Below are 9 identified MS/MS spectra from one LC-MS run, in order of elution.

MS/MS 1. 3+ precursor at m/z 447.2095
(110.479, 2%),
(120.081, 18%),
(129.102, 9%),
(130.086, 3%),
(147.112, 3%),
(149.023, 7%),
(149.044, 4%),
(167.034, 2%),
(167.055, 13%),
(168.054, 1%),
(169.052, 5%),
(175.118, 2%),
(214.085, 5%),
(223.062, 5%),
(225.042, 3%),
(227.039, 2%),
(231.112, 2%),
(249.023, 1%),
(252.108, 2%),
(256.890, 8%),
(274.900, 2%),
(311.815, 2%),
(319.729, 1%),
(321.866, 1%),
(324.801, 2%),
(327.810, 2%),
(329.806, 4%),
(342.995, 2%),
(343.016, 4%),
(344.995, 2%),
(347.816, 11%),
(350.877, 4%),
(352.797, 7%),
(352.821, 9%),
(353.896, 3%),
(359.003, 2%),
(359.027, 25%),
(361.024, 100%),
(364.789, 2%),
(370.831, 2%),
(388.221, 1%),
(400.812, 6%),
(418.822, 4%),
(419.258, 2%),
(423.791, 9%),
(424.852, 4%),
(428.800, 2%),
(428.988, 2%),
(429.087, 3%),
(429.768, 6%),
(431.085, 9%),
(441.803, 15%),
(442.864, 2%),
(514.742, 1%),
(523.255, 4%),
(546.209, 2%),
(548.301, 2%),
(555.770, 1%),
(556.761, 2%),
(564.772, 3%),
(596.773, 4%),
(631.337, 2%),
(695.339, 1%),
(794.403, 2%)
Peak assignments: 120.081 = imm F, 129.102 = y1-H2O, 523.255 = y9²⁺, 596.773 = y10²⁺, 147.112 = y1, 564.772 = y10-CH4SO²⁺, 130.086 = y1-NH3, 546.209 = b4, 794.403 = y7, 548.301 = y5, 631.337 = y6-CH4SO, 419.258 = y4, 231.112 = b2-CH4SO, 695.339 = y6, 514.742 = y9-NH3²⁺
Possible peptides:
* FM(+15.99)NHVM(+15.99)ESGKK	high
Modified residues: oxidation on M2 and oxidation on M6 | Monoisotopic mass: 1338.6060 Da | Backbone bonds with an ion: 7 of 10

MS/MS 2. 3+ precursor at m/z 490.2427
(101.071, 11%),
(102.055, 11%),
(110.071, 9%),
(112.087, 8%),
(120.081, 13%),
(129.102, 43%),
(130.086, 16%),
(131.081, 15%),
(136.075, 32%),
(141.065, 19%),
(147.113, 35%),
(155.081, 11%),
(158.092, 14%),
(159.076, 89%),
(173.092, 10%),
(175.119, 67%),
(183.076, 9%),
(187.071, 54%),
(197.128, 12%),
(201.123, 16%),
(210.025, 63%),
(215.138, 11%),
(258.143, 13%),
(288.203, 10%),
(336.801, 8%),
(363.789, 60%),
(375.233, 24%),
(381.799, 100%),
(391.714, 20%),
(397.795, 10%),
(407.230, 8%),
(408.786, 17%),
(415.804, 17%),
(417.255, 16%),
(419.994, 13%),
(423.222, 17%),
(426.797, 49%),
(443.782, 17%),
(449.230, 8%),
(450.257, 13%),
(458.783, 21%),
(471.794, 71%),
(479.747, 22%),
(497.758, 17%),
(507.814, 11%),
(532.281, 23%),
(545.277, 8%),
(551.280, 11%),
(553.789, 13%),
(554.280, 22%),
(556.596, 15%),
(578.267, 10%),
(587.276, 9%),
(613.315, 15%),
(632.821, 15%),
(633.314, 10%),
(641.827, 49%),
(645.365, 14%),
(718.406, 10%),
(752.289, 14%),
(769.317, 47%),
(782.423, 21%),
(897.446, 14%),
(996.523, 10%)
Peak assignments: 159.076 = a2, 175.119 = y1, 187.071 = b2, 641.827 = y11²⁺, 532.281 = y4, 554.280 = y9-NH3²⁺, 782.423 = y6, 391.714 = y6²⁺, 417.255 = y3, 613.315 = y10²⁺, 632.821 = y11-H2O²⁺, 645.365 = y5, 158.092 = y1-NH3, 897.446 = y7, 553.789 = y9-H2O²⁺, 101.071 = imm Q, 996.523 = y8, 633.314 = y11-NH3²⁺, 110.071 = imm H, 449.230 = y7²⁺, 112.087 = imm R-NH3
Possible peptides:
* DAGTQVDHIDNKR	very high
Modified residues: none | Monoisotopic mass: 1467.7066 Da | Backbone bonds with an ion: 9 of 12

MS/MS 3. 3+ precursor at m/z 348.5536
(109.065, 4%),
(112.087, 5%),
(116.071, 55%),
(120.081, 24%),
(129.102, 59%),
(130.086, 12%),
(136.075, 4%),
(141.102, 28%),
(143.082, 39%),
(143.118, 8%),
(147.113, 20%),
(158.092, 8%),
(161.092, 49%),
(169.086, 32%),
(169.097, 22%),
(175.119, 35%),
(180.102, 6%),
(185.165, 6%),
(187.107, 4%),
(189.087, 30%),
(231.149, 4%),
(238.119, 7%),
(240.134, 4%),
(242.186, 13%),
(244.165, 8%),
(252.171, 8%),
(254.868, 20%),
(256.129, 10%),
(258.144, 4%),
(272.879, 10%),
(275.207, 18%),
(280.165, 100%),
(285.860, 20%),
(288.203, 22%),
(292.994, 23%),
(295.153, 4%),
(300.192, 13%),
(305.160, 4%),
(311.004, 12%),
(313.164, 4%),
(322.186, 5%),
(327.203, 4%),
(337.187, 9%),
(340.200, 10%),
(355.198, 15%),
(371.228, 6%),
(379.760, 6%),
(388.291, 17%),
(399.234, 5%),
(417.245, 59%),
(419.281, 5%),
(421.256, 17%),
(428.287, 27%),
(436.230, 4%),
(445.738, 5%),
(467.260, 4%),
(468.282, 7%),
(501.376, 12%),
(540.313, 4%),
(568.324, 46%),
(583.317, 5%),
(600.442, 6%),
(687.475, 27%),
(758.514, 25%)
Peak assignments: 129.102 = y1-H2O, 161.092 = a2, 189.087 = b2, 687.475 = y6, 428.287 = y8²⁺, 758.514 = y7, 147.113 = y1, 285.860 = y8³⁺, 275.207 = y2, 388.291 = y3, 355.198 = internal PASV, 300.192 = internal SVL, 130.086 = y1-NH3, 501.376 = y4, 256.129 = internal PAS, 468.282 = internal PASVL, 238.119 = internal PAS-H2O, 600.442 = y5, 371.228 = internal ASVL, 379.760 = y7²⁺, 419.281 = y8-H2O²⁺, 258.144 = a3
Possible peptides:
* STPASVLLKK	very high
Modified residues: none | Monoisotopic mass: 1042.6386 Da | Backbone bonds with an ion: 8 of 9

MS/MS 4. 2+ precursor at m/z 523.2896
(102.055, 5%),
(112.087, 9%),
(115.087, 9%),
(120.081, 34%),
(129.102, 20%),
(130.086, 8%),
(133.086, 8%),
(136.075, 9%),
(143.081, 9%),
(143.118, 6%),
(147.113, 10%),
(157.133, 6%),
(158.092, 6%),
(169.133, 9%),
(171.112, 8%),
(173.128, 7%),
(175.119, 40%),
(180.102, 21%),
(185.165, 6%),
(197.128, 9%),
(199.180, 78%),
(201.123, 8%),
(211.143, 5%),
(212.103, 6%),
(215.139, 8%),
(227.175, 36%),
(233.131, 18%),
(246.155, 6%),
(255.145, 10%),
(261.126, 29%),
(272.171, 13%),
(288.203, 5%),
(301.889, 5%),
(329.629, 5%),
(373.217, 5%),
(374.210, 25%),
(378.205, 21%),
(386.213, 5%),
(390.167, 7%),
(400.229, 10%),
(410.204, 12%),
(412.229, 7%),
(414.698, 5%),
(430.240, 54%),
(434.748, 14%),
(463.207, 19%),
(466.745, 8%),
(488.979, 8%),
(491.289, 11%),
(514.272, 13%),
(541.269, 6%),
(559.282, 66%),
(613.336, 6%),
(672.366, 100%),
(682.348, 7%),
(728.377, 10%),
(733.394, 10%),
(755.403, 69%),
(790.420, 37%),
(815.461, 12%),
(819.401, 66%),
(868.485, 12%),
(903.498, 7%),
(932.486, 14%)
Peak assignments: 672.366 = y6, 199.180 = a2, 755.403 = y7-CH4SO, 819.401 = y7, 559.282 = y5, 430.240 = y4, 175.119 = y1, 227.175 = b2, 261.126 = internal LM(+15.99), 374.210 = b3, 378.205 = y7-CH4SO²⁺, 233.131 = internal LM(+15.99)-CO, 434.748 = y8-CH4SO²⁺, 932.486 = y8, 272.171 = y2, 868.485 = y8-CH4SO, 410.204 = y7²⁺, 491.289 = prec-CH4SO²⁺, 255.145 = y2-NH3, 112.087 = imm R-NH3, 466.745 = y8²⁺, 412.229 = y4-H2O, 390.167 = internal M(+15.99)LE, 158.092 = y1-NH3, 541.269 = y5-H2O, 373.217 = y3, 102.055 = imm E
Possible peptides:
* ILM(+15.99)LEGTPR	very high
Modified residues: oxidation on M3 | Monoisotopic mass: 1044.5638 Da | Backbone bonds with an ion: 8 of 8

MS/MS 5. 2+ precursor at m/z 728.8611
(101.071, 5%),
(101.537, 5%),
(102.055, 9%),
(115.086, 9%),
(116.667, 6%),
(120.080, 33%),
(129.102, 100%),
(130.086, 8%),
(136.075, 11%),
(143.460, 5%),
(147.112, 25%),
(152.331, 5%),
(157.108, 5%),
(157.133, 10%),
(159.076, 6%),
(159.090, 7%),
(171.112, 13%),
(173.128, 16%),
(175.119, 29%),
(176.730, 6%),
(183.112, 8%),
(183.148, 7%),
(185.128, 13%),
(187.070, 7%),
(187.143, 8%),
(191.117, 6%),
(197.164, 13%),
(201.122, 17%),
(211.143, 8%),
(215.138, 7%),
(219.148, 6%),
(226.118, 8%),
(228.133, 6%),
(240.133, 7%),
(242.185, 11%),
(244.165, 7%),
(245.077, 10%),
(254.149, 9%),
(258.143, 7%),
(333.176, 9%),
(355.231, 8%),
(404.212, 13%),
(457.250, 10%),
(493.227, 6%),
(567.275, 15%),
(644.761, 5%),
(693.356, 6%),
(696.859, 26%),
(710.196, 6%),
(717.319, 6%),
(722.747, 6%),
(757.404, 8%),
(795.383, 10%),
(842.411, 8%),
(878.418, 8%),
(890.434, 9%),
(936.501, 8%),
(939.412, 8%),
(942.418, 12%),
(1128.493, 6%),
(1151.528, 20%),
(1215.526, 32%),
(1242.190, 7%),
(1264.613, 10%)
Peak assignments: 129.102 = y1-H2O, 1215.526 = y10, 696.859 = prec-CH4SO²⁺, 147.112 = y1, 1151.528 = y10-CH4SO, 567.275 = y5, 404.212 = y4, 942.418 = y8, 242.185 = b2, 136.075 = imm Y, 795.383 = y7, 1264.613 = y11-CH4SO, 890.434 = b7, 102.055 = imm E, 333.176 = y3, 130.086 = y1-NH3, 878.418 = y8-CH4SO, 258.143 = y2-H2O, 159.090 = imm W, 1128.493 = y9
Possible peptides:
* KISWM(+15.99)EVYAGEK	very high
Modified residues: oxidation on M5 | Monoisotopic mass: 1455.7068 Da | Backbone bonds with an ion: 8 of 11

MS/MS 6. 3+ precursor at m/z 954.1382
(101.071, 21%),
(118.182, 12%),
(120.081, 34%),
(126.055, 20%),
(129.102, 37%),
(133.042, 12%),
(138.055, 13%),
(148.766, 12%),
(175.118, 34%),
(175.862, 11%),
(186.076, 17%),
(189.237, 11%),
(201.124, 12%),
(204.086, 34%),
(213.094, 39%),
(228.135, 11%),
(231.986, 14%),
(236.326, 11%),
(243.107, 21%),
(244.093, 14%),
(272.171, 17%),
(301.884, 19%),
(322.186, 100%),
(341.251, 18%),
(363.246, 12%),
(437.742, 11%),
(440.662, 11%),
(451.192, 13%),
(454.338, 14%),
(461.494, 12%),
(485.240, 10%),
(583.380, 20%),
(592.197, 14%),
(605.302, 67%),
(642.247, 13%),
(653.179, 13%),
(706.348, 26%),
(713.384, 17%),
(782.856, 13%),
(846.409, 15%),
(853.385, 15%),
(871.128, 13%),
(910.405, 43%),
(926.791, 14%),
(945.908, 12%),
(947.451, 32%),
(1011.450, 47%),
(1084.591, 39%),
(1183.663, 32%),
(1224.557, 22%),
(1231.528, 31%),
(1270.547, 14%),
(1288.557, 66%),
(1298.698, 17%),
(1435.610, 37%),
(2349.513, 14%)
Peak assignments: 322.186 = y2, 605.302 = y5, 1288.557 = y12, 1011.450 = y9, 910.405 = y8, 1084.591 = b10, 1435.610 = y13, 175.118 = y1, 120.081 = imm F, 1183.663 = b11, 947.451 = y9-CH4SO, 1231.528 = y11, 706.348 = y6, 1224.557 = y12-CH4SO, 243.107 = internal NQ, 101.071 = imm Q, 583.380 = b5, 341.251 = b3, 713.384 = b13²⁺, 846.409 = y8-CH4SO, 853.385 = y7, 1270.547 = y12-H2O, 454.338 = b4, 228.135 = internal QV
Possible peptides:
* KVLIEATSNQVNQFGGYTGM(+15.99)TPADFR	very high
Modified residues: oxidation on M20 | Monoisotopic mass: 2859.3861 Da | Backbone bonds with an ion: 15 of 25

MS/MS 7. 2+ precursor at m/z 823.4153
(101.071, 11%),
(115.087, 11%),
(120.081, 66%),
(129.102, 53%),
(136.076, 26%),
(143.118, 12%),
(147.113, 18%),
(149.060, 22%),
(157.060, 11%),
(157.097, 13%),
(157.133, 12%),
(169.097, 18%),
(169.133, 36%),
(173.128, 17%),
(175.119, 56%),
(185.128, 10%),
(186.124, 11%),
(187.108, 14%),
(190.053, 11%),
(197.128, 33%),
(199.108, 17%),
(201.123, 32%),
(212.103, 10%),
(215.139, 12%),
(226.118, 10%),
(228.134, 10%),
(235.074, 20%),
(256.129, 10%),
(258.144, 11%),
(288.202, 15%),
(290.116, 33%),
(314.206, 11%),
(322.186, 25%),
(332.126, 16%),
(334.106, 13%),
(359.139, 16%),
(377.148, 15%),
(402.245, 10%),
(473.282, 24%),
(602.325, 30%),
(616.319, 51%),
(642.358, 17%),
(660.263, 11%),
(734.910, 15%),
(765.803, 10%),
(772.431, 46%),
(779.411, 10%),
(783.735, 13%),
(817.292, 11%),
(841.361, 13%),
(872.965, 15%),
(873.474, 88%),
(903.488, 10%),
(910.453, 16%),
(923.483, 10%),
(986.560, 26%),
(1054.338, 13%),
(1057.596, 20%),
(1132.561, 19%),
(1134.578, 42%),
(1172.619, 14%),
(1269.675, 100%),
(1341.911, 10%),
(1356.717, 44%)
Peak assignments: 1269.675 = y12, 873.474 = y8, 175.119 = y1, 772.431 = y7, 1356.717 = y13, 290.116 = b3, 602.325 = y5, 986.560 = y9, 473.282 = y4, 1057.596 = y10, 332.126 = internal M(+15.99)SP, 359.139 = b4-H2O, 288.202 = y2, 377.148 = b4, 1172.619 = y11, 660.263 = b7, 115.087 = a2, 402.245 = y3, 226.118 = b3-CH4SO
Possible peptides:
* AAM(+15.99)SPDALTGLEANLR	very high
Modified residues: oxidation on M3 | Monoisotopic mass: 1644.8141 Da | Backbone bonds with an ion: 12 of 15

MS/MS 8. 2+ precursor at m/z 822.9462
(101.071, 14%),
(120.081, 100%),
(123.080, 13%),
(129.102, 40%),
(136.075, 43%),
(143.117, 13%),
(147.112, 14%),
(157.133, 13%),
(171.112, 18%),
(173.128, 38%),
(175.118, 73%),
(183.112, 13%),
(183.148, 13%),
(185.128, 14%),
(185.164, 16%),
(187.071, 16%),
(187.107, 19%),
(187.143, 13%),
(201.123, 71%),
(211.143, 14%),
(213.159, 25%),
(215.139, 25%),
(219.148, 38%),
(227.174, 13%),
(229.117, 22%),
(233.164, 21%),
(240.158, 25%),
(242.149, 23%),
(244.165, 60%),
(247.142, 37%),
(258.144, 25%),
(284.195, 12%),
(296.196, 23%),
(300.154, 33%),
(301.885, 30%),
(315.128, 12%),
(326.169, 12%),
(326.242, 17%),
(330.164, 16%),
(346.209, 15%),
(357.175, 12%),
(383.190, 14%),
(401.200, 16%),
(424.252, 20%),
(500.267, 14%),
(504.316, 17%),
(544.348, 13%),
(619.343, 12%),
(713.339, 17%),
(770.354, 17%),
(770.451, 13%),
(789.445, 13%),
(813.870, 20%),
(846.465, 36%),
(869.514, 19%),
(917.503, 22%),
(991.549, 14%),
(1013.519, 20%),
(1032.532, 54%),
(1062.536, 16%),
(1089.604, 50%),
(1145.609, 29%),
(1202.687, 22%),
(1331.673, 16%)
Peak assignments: 120.081 = imm F, 201.123 = b2, 244.165 = y2, 1032.532 = y10, 129.102 = y1-H2O, 173.128 = a2, 846.465 = y8, 300.154 = internal LDA, 1145.609 = y11, 296.196 = b3-H2O, 917.503 = y9, 504.316 = y4, 401.200 = internal TLDA, 330.164 = internal TLD, 1331.673 = y13, 147.112 = y1, 500.267 = b5, 183.112 = b2-H2O, 789.445 = y7, 619.343 = y5, 357.175 = internal LDAG, 315.128 = internal DAGA
Possible peptides:
* VTLDALDAGAVDFLPK	very high
Modified residues: none | Monoisotopic mass: 1643.8770 Da | Backbone bonds with an ion: 11 of 15

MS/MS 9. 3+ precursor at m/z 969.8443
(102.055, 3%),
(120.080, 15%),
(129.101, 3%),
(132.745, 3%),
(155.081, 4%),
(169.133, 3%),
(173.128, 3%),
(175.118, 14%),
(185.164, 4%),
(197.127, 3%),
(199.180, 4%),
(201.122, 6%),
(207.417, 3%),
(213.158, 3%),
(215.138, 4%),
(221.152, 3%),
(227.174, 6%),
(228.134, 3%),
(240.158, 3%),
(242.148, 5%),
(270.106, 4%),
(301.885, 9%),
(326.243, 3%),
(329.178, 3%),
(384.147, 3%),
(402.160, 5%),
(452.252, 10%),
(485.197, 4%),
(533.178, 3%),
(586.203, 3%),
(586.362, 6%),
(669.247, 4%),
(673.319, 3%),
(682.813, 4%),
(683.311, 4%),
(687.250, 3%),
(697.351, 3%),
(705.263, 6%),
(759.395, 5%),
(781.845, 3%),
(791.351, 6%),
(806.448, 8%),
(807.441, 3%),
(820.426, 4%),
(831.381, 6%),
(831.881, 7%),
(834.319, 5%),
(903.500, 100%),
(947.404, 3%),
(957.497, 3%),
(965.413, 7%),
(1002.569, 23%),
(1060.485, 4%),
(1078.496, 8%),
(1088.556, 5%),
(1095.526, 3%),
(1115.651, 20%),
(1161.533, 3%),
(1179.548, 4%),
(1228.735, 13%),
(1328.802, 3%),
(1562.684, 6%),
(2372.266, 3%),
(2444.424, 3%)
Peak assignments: 903.500 = y9, 1002.569 = y10, 1115.651 = y11, 120.080 = imm F, 175.118 = y1, 1228.735 = y12, 452.252 = y9²⁺, 1078.496 = b11, 806.448 = y8, 965.413 = b10, 227.174 = internal LL, 1562.684 = b16-H2O, 705.263 = b8, 201.122 = internal TV, 586.362 = y6, 834.319 = b9-H2O, 402.160 = internal TNAD, 242.148 = internal GLA, 1179.548 = b12, 1060.485 = b11-H2O, 199.180 = internal LL-CO, 155.081 = internal PG, 215.138 = internal LT, 185.164 = internal VI-CO, 1161.533 = b12-H2O, 326.243 = internal VII, 197.127 = internal VP, 169.133 = internal VP-CO, 586.203 = b7-H2O, 213.158 = internal VI, 687.250 = b8-H2O, 947.404 = b10-H2O, 173.128 = internal TV-CO, 329.178 = internal LTN, 533.178 = b6
Possible peptides:
* SGSADDATFLLTNADTVIIVPGYGLAVAR	high
Modified residues: none | Monoisotopic mass: 2906.5026 Da | Backbone bonds with an ion: 12 of 28

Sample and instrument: Proteolysis was carried out with trypsin. Note that the instrument was Q Exactive HF.